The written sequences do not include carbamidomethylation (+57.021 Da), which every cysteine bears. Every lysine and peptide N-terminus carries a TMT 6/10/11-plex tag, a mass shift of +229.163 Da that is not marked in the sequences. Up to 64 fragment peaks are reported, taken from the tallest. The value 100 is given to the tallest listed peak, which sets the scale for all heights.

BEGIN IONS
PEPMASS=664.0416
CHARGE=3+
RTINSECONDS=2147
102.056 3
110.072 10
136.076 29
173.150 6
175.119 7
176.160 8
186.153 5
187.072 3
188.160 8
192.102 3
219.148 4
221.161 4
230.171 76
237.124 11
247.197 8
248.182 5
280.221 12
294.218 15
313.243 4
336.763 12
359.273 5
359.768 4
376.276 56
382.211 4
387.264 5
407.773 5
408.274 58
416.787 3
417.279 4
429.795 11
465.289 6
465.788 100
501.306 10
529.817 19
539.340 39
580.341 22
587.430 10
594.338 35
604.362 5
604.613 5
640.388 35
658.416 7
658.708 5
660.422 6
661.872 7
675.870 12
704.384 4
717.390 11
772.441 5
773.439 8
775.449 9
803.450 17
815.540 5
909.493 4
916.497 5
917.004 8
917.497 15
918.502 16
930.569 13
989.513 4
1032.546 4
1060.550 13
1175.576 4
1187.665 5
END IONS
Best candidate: KLDDAGEYTYK
Assignment confidence: 99%
Calculated monoisotopic mass: 1989.1027 Da; Share of listed intensity explained: 67%; Cleavages seen: 9 of 10; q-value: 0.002; Protein's organism: Mus musculus; Cleavage: one end was not made by the enzyme; Order not fixed by the main ion series: L2-D3
Ions assigned:
ion	m/z
y(1)	376.276
y(2)	539.340
y(3)	640.388
y(4)	803.450
y(6)	989.513
y(7)	1060.550
y(8)	1175.576
b(1)	587.430
b(1)++	294.218
b(3)	815.540
b(3)++	408.274
b(4)	930.569
b(4)++	465.788
b(5)++	501.306
b(6)++	529.817
b(7)	1187.665
b(7)++	594.338
b(8)++	675.870
b(9)-H2O++	717.390
internal DA	187.072
E immonium	102.056
Y immonium	136.076
tag ion	230.171

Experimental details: Species: Mus musculus. Conditions of this sample: strain: C57BL/6 background; material: tibialis anterior muscle; health: mixed: healthy and Duchenne muscular dystrophy models; time: 16 weeks of age; multiplexed genotypes: wild type, mdx, mdx52 (3 mice each); fraction: IEF fraction 55. The proteins were cleaved with trypsin. Run on Q Exactive, fragmented with HCD.